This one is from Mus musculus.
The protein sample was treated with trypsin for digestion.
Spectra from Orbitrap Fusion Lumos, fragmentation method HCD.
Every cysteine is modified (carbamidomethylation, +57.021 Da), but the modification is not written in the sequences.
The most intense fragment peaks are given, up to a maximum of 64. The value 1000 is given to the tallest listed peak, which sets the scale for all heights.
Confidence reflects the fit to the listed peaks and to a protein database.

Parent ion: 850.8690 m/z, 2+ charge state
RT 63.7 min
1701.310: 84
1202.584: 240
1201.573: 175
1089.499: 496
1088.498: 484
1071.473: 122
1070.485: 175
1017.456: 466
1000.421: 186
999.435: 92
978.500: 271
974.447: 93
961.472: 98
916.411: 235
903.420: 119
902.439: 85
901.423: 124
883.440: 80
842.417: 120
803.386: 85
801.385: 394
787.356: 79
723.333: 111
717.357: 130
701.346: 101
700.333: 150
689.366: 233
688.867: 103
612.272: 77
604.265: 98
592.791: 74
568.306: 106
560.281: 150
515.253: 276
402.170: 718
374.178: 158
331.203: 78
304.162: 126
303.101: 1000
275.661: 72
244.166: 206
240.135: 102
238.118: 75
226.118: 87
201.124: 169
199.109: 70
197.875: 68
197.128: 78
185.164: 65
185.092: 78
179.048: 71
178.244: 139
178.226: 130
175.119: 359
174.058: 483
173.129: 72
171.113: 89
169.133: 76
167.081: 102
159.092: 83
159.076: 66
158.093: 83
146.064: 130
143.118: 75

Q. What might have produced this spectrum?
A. (+42.01)-MEVLATDTAS(+79.97)QQER
Estimated confidence: 98%

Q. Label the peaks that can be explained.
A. y1 = 175.119 | y2 = 304.162 | y4 = 560.281 | b1 = 174.058 | b2 = 303.101 | b3 = 402.170 | b4 = 515.253 | b8 = 903.420 | b9 = 974.447 | y1-NH3 = 158.093 | y6-H3PO4 = 700.333 | y7-H3PO4 = 801.385 | y8-H3PO4 = 916.411 | y9-H3PO4 = 1017.456 | y10-H3PO4 = 1088.498 | y11-H3PO4 = 1201.573 | a1 = 146.064 | a3 = 374.178 | y10-H3PO4+i = 1089.499 | y11-H3PO4+i = 1202.584